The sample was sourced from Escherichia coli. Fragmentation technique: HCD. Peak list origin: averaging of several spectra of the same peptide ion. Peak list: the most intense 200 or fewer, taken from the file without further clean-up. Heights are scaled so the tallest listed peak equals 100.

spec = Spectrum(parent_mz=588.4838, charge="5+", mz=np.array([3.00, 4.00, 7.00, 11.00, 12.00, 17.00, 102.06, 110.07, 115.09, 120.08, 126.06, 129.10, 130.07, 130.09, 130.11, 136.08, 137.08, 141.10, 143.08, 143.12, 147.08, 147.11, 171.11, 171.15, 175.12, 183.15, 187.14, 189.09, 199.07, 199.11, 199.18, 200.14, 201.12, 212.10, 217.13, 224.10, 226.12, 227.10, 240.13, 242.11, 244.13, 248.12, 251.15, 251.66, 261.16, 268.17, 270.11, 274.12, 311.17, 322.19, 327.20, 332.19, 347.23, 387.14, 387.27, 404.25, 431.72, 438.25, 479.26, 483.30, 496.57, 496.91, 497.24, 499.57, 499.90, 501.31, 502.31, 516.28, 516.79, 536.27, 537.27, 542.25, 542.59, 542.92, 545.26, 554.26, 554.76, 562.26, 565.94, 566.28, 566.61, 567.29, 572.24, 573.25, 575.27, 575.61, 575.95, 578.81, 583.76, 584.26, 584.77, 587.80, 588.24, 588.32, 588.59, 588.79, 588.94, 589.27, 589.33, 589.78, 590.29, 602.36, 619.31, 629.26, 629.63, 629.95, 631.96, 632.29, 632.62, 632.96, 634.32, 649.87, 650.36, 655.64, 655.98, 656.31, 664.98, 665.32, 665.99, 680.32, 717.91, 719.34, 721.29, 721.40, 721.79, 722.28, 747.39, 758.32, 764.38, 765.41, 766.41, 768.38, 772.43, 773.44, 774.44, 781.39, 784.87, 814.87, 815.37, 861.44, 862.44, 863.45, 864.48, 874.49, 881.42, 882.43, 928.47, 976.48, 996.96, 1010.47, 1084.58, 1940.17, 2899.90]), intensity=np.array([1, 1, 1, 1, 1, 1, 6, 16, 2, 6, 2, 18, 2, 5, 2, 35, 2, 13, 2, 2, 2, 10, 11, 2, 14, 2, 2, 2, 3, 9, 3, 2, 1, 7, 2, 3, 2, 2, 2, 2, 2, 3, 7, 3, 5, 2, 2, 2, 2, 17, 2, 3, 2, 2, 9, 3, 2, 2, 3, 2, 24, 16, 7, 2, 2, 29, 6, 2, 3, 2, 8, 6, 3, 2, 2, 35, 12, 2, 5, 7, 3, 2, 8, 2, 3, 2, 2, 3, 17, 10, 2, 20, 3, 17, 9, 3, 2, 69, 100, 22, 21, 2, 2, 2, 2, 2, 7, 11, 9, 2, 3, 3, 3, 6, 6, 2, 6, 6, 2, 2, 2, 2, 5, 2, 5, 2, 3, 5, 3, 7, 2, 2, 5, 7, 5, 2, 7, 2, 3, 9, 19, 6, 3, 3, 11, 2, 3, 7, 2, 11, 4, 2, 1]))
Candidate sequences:
1. ESAPAC[Carbamidomethyl]HQTGHNSGVIHAGVYYTPGSLK 90%
Calculated mass: 2937.3828 Da
Explained intensity: 22%
Cleavages seen: 8 of 27
From protein: L-2-hydroxyglutarate dehydrogenase (lhgD, P37339)
Position in protein: 35-62
Marked peaks: 147.11 y1, 347.23 y3, 404.25 y4, 501.31 y5, 251.15 y5²⁺, 602.36 y6, 765.41 y7, 928.47 y8, 1084.58 y10, 129.10 y1-H2O, 130.09 y1-NH3, 483.30 y5-H2O, 747.39 y7-H2O, 772.43 y15-H2O²⁺, 199.07 b2-H2O, 270.11 b3-H2O, 758.32 b15-H2O²⁺, 814.87 b16-H2O²⁺, 815.37 b16-NH3²⁺, 996.96 b20-H2O²⁺, 102.06 a1, 189.09 a2, 224.10 PGS-H2O internal, 226.12 SGV-H2O internal, 240.13 APA internal, 242.11 PGS internal, 244.13 SGV internal, 322.19 IHA internal, 110.07 immonium H, 136.08 immonium Y, 130.11 y1-H2O+i, 137.08 immonium Y+i, 251.66 y5²⁺+i, 502.31 y5+i, 766.41 y7+i